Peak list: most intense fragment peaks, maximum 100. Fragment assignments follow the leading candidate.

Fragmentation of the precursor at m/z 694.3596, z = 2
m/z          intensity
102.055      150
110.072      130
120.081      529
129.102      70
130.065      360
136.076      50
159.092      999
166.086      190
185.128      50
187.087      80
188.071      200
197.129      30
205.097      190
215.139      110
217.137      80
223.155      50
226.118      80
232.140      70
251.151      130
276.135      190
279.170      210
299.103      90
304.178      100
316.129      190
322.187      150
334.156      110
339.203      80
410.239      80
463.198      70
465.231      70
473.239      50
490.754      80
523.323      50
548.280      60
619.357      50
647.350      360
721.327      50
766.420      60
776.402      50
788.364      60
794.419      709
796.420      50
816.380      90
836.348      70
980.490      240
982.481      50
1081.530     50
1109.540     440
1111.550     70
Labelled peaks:
102.06 → imm. E
110.07 → imm. H
120.08 → imm. F
159.09 → imm. W
166.09 → y(1)
185.13 → internal-LA
223.16 → a(2)
251.15 → b(2)
279.17 → y(2)
304.18 → b(3)-H2O
316.13 → internal-WE
322.19 → b(3)
334.16 → internal-FW
463.20 → internal-FWE
473.24 → internal-PEVF
490.75 → b(8)++
548.28 → b(5)
619.36 → a(6)
647.35 → b(6)
766.42 → a(7)
776.40 → b(7)-H2O
788.36 → internal-PEVFWE
794.42 → b(7)
980.49 → b(8)
1109.54 → b(9)
Leading candidate: HLAPEVFWEIF - 0.99
Mods: none
Elemental formula: C70H94N14O16
Intensity explained: 69%
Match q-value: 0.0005
Measured neutral mass: 1386.705 Da
Peptide ends: one end was not made by the enzyme
Order taken from the database: H1-L2, P4-E5

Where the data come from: organism=Mus musculus. Sample details: material: brain. The digest was prepared with trypsin. Data were collected on Q Exactive.